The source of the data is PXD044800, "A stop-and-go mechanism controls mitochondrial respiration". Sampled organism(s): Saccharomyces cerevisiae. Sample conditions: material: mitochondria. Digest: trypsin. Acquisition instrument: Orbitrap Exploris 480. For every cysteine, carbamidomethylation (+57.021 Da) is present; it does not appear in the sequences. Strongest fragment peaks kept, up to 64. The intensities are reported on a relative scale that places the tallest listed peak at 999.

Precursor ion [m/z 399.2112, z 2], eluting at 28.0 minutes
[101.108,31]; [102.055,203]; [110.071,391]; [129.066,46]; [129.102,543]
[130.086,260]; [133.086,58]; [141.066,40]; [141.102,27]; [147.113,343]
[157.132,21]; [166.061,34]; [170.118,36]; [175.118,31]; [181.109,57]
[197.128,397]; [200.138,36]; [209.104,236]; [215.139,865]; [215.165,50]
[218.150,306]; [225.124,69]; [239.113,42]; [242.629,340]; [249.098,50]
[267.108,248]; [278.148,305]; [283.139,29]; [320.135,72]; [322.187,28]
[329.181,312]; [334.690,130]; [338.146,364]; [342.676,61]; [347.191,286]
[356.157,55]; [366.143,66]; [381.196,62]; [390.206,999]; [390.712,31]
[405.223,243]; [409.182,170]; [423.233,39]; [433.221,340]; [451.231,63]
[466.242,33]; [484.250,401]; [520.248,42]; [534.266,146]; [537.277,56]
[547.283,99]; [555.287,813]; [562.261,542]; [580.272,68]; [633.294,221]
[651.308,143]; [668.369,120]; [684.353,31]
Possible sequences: {"ELAHEAK": "near certain"}
Modifications: none | Molecular formula: C34H56N10O12 | Monoisotopic mass: 796.4079 Da | Precursor error: -0.1 ppm | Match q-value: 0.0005
Annotation: 101.108 (Imm-K) | 102.055 (a1) | 110.071 (Imm-H) | 129.102 (y1-H2O) | 130.086 (y1-NH3) | 147.113 (y1) | 181.109 (AH-CO internal) | 200.138 (y2-H2O) | 209.104 (AH internal) | 215.139 (a2) | 218.150 (y2) | 225.124 (b2-H2O) | 239.113 (HE-CO internal) | 242.629 (y4++) | 249.098 (HE-H2O internal) | 267.108 (HE internal) | 278.148 (y5++) | 320.135 (AHE-H2O internal) | 322.187 (LAH internal) | 329.181 (y3-H2O) | 334.690 (y6++) | 338.146 (AHE internal) | 347.191 (y3) | 390.206 (precursor-H2O++) | 409.182 (AHEA internal) | 423.233 (a4) | 433.221 (b4-H2O) | 451.231 (b4) | 466.242 (y4-H2O) | 484.250 (y4) | 537.277 (y5-H2O) | 555.287 (y5) | 562.261 (b5-H2O) | 580.272 (b5) | 633.294 (b6-H2O) | 651.308 (b6) | 668.369 (y6)